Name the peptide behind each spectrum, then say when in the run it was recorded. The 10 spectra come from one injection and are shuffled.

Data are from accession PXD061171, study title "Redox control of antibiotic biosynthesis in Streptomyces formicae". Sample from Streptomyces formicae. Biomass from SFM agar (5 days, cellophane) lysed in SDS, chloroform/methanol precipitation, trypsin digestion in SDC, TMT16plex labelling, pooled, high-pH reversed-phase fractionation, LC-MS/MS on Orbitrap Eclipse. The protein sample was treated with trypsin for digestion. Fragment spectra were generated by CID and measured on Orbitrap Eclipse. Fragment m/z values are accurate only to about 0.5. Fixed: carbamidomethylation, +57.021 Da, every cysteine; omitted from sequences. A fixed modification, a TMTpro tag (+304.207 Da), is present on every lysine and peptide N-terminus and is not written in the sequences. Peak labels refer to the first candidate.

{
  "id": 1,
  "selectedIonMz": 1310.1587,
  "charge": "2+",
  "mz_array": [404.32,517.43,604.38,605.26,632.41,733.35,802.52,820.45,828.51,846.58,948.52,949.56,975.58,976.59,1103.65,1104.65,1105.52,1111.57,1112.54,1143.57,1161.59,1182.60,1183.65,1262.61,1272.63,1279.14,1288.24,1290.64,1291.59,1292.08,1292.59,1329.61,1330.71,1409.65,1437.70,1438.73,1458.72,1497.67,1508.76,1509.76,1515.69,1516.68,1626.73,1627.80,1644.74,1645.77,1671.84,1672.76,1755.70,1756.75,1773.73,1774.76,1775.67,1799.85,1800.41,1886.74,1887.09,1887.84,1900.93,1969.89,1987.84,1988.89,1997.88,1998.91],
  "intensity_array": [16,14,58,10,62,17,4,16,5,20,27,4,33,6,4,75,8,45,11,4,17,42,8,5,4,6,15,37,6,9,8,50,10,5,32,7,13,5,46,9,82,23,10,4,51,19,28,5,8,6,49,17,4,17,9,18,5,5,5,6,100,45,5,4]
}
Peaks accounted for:
- y8, 820.45
- y9 +Q, 948.52
- y10 +Y, 1111.57
- y11 +A, 1182.60
- y12 +F, 1329.61
- y13 +E, 1458.72
- y14 +G, 1515.69
- y15 +E, 1644.74
- y16 +E, 1773.73
- y17 +L, 1886.74
- y18 +T, 1987.84
- b1 +V, 404.32
- b3 +ID, 632.41
- b4 +T, 733.35
- b5 +L, 846.58
- b6 +E, 975.58
- b7 +E, 1104.65
- b8 +G, 1161.59
- b9 +E, 1290.64
- b10 +F, 1437.70
- b11 +A, 1508.76
- b12 +Y, 1671.84
- b13 +Q, 1799.85
- b14 +T, 1900.93
- y8-18, 802.52
- y14-18, 1497.67
- y15-18, 1626.73
- y16-18, 1755.70
- y18-18, 1969.89
- b5-18, 828.51
- b8-18, 1143.57
- b9-18, 1272.63
- b15-18, 1997.88
- a9, 1262.61
- a10, 1409.65
- b2 or y5, 517.43
- a3 or y6, 604.38
- y9 13C, 949.56
- b6 13C, 976.59
- b7 13C, 1105.52
- y10 13C, 1112.54
- y11 13C, 1183.65
- b9 13C, 1291.59
- y12 13C, 1330.71
- b10 13C, 1438.73
- b11 13C, 1509.76
- y14 13C, 1516.68
- y15 13C, 1645.77
- b12 13C, 1672.76
- y16 13C, 1774.76
- y18 13C, 1988.89
Interpretation: VIDTLEEGEFAYQTDSGATIR (99%)
Eluted at 86.2 min

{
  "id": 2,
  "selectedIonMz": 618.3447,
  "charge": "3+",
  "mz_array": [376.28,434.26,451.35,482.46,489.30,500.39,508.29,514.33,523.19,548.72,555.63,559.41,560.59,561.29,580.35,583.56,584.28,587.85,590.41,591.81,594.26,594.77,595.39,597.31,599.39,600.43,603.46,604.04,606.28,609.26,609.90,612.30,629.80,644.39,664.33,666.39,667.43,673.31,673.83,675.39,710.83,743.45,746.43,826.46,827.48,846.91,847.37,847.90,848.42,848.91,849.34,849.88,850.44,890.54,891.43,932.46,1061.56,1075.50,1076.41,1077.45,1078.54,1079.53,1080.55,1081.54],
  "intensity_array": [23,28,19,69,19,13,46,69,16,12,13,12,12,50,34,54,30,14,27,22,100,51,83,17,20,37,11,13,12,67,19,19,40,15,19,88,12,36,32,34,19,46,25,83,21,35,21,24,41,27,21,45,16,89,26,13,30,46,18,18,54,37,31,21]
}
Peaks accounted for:
- y1 +K, 451.35
- y2 +G, 508.29
- y3 +S, 595.39
- y4 +A, 666.39
- y5 +C, 826.46
- y6^2 +H, 482.46
- b1 +E, 434.26
- b3 +PL, 644.39
- b4 +V, 743.45
- b5 +F, 890.54
- b6^2 +H, 514.33
- b7^2 +C, 594.26
- b8^2 +A, 629.80
- b9^2 +S, 673.31
- b9-18^2, 664.33
- p-18^3, 612.30
- y4 13C, 667.43
- y5 13C, 827.48
- b5 13C, 891.43
Interpretation: EPLVFHCASGK (99%)
Eluted at 62.8 min

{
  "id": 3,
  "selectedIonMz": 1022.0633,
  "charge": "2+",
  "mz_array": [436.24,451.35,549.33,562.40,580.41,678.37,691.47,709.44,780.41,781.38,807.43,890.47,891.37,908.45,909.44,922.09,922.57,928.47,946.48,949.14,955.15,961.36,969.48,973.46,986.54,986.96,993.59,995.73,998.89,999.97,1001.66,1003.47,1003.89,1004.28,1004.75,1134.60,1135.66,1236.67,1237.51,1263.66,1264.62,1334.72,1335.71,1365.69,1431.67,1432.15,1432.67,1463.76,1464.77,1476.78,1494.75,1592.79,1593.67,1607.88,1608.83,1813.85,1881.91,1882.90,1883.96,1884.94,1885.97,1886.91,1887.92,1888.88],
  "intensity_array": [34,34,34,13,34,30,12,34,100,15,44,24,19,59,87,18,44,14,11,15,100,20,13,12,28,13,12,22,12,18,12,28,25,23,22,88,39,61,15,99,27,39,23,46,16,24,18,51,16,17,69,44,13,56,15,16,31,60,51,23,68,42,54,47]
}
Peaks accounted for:
- y1 +K, 451.35
- y2 +E, 580.41
- y3 +E, 709.44
- y4 +A, 780.41
- y5 +E, 909.44
- y7 +LL, 1135.66
- y8 +T, 1236.67
- y9 +E, 1365.69
- y10 +E, 1494.75
- y11 +I, 1607.88
- b1 +M, 436.24
- b2 +I, 549.33
- b3 +E, 678.37
- b4 +E, 807.43
- b5 +T, 908.45
- b7 +LL, 1134.60
- b8 +E, 1263.66
- b9 +A, 1334.72
- b10 +E, 1463.76
- b11 +E, 1592.79
- y2-18, 562.40
- y3-18, 691.47
- y10-18, 1476.78
- b5-18, 890.47
- b6-18, 1003.47
- a6, 993.59
- y4 13C, 781.38
- y8 13C, 1237.51
- b8 13C, 1264.62
- b9 13C, 1335.71
- b10 13C, 1464.77
- b11 13C, 1593.67
- y11 13C, 1608.83
Interpretation: MIEETLLEAEEK (99%)
Eluted at 91.3 min

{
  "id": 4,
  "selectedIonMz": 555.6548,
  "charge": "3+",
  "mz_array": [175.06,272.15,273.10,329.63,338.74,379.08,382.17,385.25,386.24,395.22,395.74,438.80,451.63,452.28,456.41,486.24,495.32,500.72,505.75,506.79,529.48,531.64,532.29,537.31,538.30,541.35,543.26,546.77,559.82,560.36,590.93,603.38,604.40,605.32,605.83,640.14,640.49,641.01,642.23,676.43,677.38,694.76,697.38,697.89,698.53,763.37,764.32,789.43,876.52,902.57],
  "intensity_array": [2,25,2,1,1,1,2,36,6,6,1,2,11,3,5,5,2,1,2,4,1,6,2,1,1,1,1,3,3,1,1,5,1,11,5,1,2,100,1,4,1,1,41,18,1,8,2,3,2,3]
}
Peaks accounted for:
- y2 +PR, 272.15
- y3 +L, 385.25
- y4 +A, 456.41
- y5 +F, 603.38
- y6 +C, 763.37
- y7 +L, 876.52
- b4, 605.32
- b5 +A, 676.43
- b6 +L, 789.43
- b6^2, 395.22
- b7 +L, 902.57
- b7^2, 451.63
- b10^2 +CFA, 641.01
- b11^2 +L, 697.38
- y5 13C, 604.40
- b5 13C, 677.38
- y6 13C, 764.32
Interpretation: AGATALLCFALPR (99%)
Eluted at 95.5 min

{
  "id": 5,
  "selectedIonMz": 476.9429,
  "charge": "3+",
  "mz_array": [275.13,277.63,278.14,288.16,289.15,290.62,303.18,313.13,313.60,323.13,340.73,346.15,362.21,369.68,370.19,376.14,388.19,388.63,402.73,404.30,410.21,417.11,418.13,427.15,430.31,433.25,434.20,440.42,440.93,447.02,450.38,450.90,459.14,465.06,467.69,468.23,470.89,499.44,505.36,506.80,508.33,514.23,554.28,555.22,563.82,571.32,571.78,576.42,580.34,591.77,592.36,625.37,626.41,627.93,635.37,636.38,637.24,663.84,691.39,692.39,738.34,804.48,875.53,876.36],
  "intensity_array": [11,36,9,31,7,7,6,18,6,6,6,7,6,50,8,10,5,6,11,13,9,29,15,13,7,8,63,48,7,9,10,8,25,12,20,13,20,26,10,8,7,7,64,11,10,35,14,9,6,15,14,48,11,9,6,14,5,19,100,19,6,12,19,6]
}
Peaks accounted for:
- y2 +LR, 288.16
- y3 +E, 417.11
- y4 +H, 554.28
- y4^2, 277.63
- y5 +A, 625.37
- y5^2, 313.13
- y6 +I, 738.34
- y6^2, 369.68
- y7^2 +D, 427.15
- b1 +V, 404.30
- b2 +T, 505.36
- b3 +A, 576.42
- b4 +D, 691.39
- b5 +I, 804.48
- b5^2, 402.73
- b6 +A, 875.53
- b7^2 +H, 506.80
- b8^2 +E, 571.32
- b9^2 +L, 627.93
- p-18^3, 470.89
- y4 13C, 555.22
- y5 13C, 626.41
- b4 13C, 692.39
- b6 13C, 876.36
Interpretation: VTADIAHELR (99%)
Eluted at 62.9 min

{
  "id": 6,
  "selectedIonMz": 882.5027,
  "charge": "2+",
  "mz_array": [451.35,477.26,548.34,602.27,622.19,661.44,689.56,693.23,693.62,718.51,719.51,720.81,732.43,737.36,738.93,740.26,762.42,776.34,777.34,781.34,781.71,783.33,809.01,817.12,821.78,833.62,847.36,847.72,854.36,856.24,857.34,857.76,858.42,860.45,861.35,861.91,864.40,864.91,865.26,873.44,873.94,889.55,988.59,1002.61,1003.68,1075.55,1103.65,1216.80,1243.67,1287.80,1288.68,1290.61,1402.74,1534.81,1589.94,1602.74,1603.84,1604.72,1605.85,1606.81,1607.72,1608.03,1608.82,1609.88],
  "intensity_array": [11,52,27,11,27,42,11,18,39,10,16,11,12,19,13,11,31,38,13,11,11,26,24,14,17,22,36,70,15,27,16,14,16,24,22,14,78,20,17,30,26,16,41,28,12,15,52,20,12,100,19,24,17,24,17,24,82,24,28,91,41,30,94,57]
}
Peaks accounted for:
- y5, 602.27
- y7 +SS, 776.34
- y8 +L, 889.55
- y9 +L, 1002.61
- y10 +T, 1103.65
- y11 +L, 1216.80
- y12 +A, 1287.80
- y13 +D, 1402.74
- b2 +GD, 477.26
- b3 +A, 548.34
- b4 +L, 661.44
- b5 +T, 762.42
- b7 +LL, 988.59
- b8 +S, 1075.55
- b11 +SGA, 1290.61
- b13 +WL, 1589.94
- p-18^2, 873.44
- y7 13C, 777.34
- y9 13C, 1003.68
- y12 13C, 1288.68
Interpretation: GDALTLLSSGAWLR (99%)
Eluted at 99.3 min

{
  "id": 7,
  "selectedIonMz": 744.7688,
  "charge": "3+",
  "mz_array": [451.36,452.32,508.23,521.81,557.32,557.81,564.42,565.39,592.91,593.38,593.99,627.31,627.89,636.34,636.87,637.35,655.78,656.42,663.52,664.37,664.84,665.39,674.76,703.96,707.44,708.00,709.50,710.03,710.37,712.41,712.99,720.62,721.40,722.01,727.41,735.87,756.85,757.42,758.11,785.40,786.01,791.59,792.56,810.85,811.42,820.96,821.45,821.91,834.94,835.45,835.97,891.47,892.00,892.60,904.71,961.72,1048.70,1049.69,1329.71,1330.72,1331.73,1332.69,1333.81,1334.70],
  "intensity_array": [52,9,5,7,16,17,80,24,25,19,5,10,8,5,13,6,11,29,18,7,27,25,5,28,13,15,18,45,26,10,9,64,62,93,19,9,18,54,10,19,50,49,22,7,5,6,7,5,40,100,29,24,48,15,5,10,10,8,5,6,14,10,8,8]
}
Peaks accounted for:
- y1 +K, 451.36
- y2 +I, 564.42
- y3 +V, 663.52
- y4 +G, 720.62
- y5 +A, 791.59
- y6 +I, 904.71
- y7 +G, 961.72
- y8 +S, 1048.70
- y12^2, 710.37
- b7^2, 521.81
- b8^2 +A, 557.32
- b9^2 +A, 592.91
- b10^2 +S, 636.34
- b11^2 +G, 664.84
- b13^2 +IA, 756.85
- b15^2 +GV, 835.45
- b16^2 +I, 891.47
- b12-18^2, 712.41
- b14^2 or a5, 785.40
- y1 13C, 452.32
- y2 13C, 565.39
- y3 13C, 664.37
- y5 13C, 792.56
- y8 13C, 1049.69
Interpretation: SNIGHTQAASGIAGVIK (99%)
Eluted at 64.8 min

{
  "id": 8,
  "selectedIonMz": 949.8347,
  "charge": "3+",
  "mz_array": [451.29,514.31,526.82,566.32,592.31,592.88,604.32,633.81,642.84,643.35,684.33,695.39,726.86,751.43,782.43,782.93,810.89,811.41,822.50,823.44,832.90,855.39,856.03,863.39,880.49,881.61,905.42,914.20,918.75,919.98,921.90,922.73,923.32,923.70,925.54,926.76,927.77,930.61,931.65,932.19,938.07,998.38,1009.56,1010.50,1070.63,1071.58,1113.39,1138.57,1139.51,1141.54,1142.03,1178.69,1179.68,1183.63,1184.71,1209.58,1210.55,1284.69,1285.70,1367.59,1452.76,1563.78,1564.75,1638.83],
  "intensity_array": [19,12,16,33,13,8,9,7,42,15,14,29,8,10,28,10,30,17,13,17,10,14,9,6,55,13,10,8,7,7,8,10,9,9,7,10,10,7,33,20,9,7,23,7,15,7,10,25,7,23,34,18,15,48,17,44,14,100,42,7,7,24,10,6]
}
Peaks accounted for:
- y1 +K, 451.29
- y2 +D, 566.32
- y3 +E, 695.39
- y4 +Q, 823.44
- y5 +G, 880.49
- y6 +E, 1009.56
- y7 +E, 1138.57
- y8 +A, 1209.58
- y12, 1563.78
- y12^2, 782.43
- y13^2 +T, 832.90
- b3 +EGL, 604.32
- b4 +F, 751.43
- b5 +A, 822.50
- b7 +TF, 1070.63
- b8 +L, 1183.63
- b8^2, 592.31
- b9 +T, 1284.69
- b9^2, 642.84
- b11 +PA, 1452.76
- b11^2, 726.86
- b13 +SV, 1638.83
- b14^2 +A, 855.39
- b15^2 +E, 919.98
- b19^2, 1142.03
- y5-17, 863.39
- b6-18, 905.42
- y5 13C, 881.61
- y6 13C, 1010.50
- b7 13C, 1071.58
- y7 13C, 1139.51
- b8 13C, 1184.71
- y8 13C, 1210.55
- b9 13C, 1285.70
- y12 13C, 1564.75
Interpretation: EGLFATFLTPASVAEEGQEDK (99%)
Eluted at 99.9 min

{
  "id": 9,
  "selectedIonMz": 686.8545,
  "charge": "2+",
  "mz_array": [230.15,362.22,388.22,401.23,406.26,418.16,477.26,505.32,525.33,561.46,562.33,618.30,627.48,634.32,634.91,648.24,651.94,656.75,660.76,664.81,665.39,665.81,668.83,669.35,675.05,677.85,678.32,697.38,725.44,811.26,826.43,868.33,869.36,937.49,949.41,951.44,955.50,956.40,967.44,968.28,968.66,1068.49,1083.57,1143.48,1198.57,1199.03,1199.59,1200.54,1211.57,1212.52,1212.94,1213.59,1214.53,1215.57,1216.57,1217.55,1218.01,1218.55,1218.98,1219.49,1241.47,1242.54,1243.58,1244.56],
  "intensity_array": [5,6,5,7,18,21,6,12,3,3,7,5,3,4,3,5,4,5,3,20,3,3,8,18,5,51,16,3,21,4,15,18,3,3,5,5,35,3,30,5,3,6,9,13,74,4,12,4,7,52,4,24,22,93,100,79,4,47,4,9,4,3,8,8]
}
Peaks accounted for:
- y3 +QDR, 418.16
- y5 +TE, 648.24
- y6 +Y, 811.26
- y7 +G, 868.33
- y8 +V, 967.44
- b1 +T, 406.26
- b2 +V, 505.32
- b3 +G, 562.33
- b4 +Y, 725.44
- b5 +T, 826.43
- b6 +E, 955.50
- b7 +Q, 1083.57
- b8 +D, 1198.57
- y3-17, 401.23
- y8-18, 949.41
- b6-18, 937.49
- a2, 477.26
- a4, 697.38
- p-18^2, 677.85
- y7 13C, 869.36
- b6 13C, 956.40
- y8 13C, 968.28
Interpretation: TVGYTEQDR (99%)
Eluted at 40.0 min

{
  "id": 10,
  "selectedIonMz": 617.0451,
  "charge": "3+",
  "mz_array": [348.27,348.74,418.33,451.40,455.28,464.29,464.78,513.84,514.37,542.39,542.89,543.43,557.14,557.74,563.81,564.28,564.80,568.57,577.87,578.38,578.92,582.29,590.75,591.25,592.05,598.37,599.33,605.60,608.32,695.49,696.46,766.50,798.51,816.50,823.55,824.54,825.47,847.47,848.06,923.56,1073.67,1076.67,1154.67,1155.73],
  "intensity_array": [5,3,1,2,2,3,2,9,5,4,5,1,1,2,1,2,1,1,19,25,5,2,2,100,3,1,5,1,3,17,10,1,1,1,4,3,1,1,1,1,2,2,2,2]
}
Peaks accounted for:
- y1 +K, 451.40
- y3 +PF, 695.49
- y5 +GA, 823.55
- b6^2, 464.29
- b7^2 +V, 513.84
- b8^2 +G, 542.39
- b9^2 +A, 577.87
- y3 13C, 696.46
Interpretation: HTIGTIVGAPFK (99%)
Eluted at 74.3 min